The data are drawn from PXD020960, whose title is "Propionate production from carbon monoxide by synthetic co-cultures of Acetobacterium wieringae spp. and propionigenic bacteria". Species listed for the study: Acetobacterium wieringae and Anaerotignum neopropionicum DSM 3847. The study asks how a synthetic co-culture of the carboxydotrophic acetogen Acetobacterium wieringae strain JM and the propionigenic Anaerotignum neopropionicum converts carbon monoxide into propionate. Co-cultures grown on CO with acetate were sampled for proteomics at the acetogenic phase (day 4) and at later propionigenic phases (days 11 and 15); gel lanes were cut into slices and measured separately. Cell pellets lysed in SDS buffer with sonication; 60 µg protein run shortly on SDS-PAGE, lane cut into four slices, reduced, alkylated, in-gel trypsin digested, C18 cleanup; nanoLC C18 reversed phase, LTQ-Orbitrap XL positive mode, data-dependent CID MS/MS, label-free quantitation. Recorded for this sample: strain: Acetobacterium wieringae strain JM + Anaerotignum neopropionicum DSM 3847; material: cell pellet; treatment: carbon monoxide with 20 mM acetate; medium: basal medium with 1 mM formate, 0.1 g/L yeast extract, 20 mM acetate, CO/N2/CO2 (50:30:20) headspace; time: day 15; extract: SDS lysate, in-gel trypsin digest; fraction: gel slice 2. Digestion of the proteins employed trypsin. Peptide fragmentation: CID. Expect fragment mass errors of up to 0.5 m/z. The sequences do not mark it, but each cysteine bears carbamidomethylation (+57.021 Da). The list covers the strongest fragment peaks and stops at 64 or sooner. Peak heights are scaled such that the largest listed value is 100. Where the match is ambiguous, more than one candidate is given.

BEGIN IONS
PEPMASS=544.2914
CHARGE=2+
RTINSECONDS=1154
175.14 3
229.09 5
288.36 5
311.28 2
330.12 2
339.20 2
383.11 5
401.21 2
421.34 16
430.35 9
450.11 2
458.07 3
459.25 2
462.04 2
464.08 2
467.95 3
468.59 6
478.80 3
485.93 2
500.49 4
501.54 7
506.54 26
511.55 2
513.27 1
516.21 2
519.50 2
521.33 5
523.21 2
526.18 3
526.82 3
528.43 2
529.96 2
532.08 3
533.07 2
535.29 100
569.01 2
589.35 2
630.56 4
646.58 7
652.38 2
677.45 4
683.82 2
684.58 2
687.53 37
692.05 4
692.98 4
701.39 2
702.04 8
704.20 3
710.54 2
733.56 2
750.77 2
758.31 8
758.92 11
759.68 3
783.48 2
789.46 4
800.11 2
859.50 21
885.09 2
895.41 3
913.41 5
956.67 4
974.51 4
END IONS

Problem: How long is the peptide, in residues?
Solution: Number of residues: 10.

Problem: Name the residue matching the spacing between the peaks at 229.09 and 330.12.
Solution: Taking the difference yields 101.03, in agreement with threonine (T), residue mass 101.05.

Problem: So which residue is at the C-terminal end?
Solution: Residue: arginine (R).

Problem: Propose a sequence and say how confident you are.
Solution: IDTAGENVIR, near certain

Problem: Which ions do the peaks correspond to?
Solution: 175.14 -> y1, 288.36 -> y2, 501.54 -> y4, 687.53 -> y6, 758.31 -> y7, 859.50 -> y8, 974.51 -> y9, 229.09 -> b2, 330.12 -> b3, 701.39 -> b7, 913.41 -> b9, 421.34 -> y8-H2O^2, 383.11 -> b4-H2O, 783.48 -> b8-NH3, 895.41 -> b9-H2O, 430.35 -> y8^2 or a5, 535.29 -> precursor-H2O^2

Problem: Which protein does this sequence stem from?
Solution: Beta-lactamase family protein (FXB42_13400, A0A5D0WJ77, Acetobacterium wieringae), residues 592 to 601.

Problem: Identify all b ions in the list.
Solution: b2, b3, b7 and b9.